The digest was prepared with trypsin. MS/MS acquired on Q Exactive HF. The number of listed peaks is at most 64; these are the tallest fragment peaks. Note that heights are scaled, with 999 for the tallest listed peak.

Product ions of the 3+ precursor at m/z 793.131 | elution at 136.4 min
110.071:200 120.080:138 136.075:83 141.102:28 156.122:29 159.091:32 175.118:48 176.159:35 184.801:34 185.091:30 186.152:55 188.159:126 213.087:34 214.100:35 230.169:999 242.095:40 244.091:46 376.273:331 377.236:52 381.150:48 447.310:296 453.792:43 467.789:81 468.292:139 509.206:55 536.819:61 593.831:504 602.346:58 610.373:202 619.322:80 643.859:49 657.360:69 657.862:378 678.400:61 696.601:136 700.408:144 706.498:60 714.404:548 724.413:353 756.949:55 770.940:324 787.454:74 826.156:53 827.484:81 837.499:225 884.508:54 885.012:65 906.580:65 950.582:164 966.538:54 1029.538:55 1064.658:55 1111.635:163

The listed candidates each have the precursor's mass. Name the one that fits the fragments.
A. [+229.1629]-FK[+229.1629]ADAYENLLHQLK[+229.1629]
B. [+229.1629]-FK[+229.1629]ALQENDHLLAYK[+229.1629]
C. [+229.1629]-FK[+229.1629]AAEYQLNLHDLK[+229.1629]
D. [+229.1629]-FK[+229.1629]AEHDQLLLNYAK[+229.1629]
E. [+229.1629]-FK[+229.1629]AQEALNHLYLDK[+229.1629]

The peptide is [+229.1629]-FK[+229.1629]AEHDQLLLNYAK[+229.1629] (D).

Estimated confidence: 0.99
Fragment assignments:
110.071	imm H
120.080	imm F
136.075	imm Y
230.169	cleaved tag
244.091	int. DQ
376.273	y1
377.236	b1
381.150	int. HDQ
447.310	y2
467.789	b4^2+
593.831	b6^2+
610.373	y3
657.862	b7^2+
706.498	a2
714.404	b8^2+
724.413	y4
770.940	b9^2+
787.454	parent-17^3+
827.484	b10^2+
837.499	y5
884.508	b11^2+
885.012	b11^2+ isotope
950.582	y6